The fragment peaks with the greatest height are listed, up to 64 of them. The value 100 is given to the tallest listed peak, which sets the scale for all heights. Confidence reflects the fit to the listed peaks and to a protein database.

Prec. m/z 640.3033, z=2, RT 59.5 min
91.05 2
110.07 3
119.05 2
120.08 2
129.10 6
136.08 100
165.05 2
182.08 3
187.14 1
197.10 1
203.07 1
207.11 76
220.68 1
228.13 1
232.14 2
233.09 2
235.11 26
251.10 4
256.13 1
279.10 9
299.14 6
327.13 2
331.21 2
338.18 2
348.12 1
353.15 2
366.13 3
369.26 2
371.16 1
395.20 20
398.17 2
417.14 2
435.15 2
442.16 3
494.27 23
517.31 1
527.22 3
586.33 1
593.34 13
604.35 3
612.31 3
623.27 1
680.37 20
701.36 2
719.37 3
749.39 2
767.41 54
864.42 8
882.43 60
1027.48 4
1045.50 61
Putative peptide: AYYDSSVVGRY (prob. 0.99)
Modifications: none
Molecular formula: C58H82N14O19
Monoisotopic mass: 1278.5881 Da
Precursor mass error: +3.1 ppm
Bond coverage: 9 of 10
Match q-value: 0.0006
Protein match: Clathrin heavy chain 2 (CLTCL1, P53675)
Measured neutral mass: 1278.592 Da
Annotation:
mz,ion
136.08,imm(Y)
182.08,y1
203.07,DS internal
207.11,a2
235.11,b2
251.10,YD-CO internal
279.10,YD internal
299.14,YY-CO internal
327.13,YY internal
338.18,y2
348.12,YDS-H2O internal
366.13,YDS internal
395.20,y3
398.17,b3
442.16,YYD internal
494.27,y4
593.34,y5
680.37,y6
749.39,y7-H2O
767.41,y7
864.42,y8-H2O
882.43,y8
1027.48,y9-H2O
1045.50,y9

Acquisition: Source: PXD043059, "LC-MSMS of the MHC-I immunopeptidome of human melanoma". The sample under study is from Homo sapiens. Conditions of this sample: extract: MHC class I immunoprecipitated peptides. No protease digestion was performed before the peptides were measured. What were the spectra measured on? orbitrap.